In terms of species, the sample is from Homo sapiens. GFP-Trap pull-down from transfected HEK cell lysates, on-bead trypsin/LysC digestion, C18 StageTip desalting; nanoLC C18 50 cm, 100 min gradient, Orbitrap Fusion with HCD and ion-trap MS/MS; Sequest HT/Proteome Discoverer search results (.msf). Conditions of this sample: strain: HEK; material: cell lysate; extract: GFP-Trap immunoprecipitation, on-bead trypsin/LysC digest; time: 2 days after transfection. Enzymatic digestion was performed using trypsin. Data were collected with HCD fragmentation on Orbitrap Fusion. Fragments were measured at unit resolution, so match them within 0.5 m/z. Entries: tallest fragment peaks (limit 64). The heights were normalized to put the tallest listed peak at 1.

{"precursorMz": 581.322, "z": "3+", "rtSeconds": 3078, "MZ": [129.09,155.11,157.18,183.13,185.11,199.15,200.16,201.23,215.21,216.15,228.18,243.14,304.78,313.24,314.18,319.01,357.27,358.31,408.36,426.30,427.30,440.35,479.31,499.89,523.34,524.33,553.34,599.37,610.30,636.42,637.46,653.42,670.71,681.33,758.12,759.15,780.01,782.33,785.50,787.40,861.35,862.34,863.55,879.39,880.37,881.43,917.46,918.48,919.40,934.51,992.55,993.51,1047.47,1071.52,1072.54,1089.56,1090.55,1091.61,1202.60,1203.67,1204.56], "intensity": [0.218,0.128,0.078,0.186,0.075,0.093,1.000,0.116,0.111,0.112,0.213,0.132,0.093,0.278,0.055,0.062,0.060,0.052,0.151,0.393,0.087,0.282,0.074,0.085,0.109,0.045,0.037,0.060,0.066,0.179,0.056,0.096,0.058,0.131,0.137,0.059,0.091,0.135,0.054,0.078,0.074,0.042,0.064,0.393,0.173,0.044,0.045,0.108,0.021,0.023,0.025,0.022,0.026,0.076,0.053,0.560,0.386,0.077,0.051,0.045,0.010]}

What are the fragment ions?
y5	479.31
y6	610.30
y7	681.33
y8	782.33
y9	879.39
y9²⁺	440.35
y10	992.55
y11	1089.56
y12	1202.60
y15²⁺	758.12
b2	228.18
b6	653.42
b8	863.55
y1-H2O	129.09
y2-H2O	216.15
y11-H2O	1071.52
b5-NH3	523.34
b6-NH3	636.42
a2	200.16
b5-NH3+i	524.33
b6-NH3+i	637.46
y9+i	880.37
y11+i	1090.55
y12+i	1203.67

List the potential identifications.
NLPSKIPLPTAMTSGSK [99%]

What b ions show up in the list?
b2, b6 and b8.